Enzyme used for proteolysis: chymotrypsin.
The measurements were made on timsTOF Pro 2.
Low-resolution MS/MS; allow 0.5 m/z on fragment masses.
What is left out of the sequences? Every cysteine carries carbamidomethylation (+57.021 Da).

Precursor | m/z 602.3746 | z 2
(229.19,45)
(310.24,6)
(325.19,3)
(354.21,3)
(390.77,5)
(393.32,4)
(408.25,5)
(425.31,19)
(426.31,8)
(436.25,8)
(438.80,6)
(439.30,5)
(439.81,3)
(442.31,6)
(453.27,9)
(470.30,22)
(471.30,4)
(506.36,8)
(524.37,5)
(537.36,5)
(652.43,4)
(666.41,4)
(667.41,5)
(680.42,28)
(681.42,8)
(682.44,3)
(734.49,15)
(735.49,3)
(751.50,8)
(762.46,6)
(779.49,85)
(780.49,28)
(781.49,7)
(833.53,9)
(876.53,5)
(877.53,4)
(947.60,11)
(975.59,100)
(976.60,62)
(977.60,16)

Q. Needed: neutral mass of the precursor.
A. Using (m/z − 1.00728) × 2, the mass is 1202.735 Da.

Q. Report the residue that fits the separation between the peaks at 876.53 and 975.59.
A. The spacing comes out at 99.06. That corresponds to valine (V), residue mass 99.07.

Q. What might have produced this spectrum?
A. KNQVPIVPVPL
Certainty: 99%
Could also be: none

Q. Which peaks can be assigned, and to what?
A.
- y2+, 229.19
- y3-H2O+, 310.24
- b3-NH3+, 354.21
- y4+, 425.31
- a4+, 442.31
- b4-NH3+, 453.27
- b4+, 470.30
- b4+ 13C, 471.30
- y5-H2O+, 506.36
- y5+, 524.37
- a6+, 652.43
- b6+, 680.42
- b6+ 13C, 681.42
- y7+, 734.49
- y7+ 13C, 735.49
- a7+, 751.50
- b7-NH3+, 762.46
- b7+, 779.49
- b7+ 13C, 780.49
- y8+, 833.53
- b8+, 876.53
- a9+, 947.60
- b9+, 975.59
- b9+ 13C, 976.60